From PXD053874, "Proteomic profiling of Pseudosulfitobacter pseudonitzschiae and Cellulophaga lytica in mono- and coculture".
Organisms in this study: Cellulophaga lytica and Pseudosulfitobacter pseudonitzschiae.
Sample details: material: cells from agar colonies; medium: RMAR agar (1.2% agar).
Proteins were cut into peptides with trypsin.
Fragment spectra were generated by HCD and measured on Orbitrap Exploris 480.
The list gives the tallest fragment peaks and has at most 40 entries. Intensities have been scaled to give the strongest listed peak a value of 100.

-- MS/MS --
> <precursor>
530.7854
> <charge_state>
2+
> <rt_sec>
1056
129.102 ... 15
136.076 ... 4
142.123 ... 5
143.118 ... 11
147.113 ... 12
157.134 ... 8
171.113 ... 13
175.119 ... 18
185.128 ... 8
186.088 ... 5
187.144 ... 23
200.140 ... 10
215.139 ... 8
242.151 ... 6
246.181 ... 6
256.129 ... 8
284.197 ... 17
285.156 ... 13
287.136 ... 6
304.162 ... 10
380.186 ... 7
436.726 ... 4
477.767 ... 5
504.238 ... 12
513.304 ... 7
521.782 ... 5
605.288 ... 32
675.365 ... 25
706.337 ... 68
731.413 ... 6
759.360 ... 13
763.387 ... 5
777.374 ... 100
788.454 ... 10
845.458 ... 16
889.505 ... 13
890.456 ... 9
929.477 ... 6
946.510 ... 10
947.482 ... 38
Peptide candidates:
1) LGIATTAEER [99%]
PTMs: none
Intensity explained: 65%
Precursor neutral mass: 1059.556 Da
Order not shown by the fragments: A7-E8
Peak annotations: 143.12 a2 | 157.13 internal IA-CO | 171.11 b2 | 175.12 y1 | 185.13 internal IA | 242.15 internal GIA | 284.20 b3 | 287.14 y2-NH3 | 304.16 y2 | 380.19 y7-H2O++ | 436.73 y8-H2O++ | 504.24 y4 | 521.78 p-H2O++ | 605.29 y5 | 706.34 y6 | 759.36 y7-H2O | 777.37 y7 | 890.46 y8 | 929.48 y9-H2O | 947.48 y9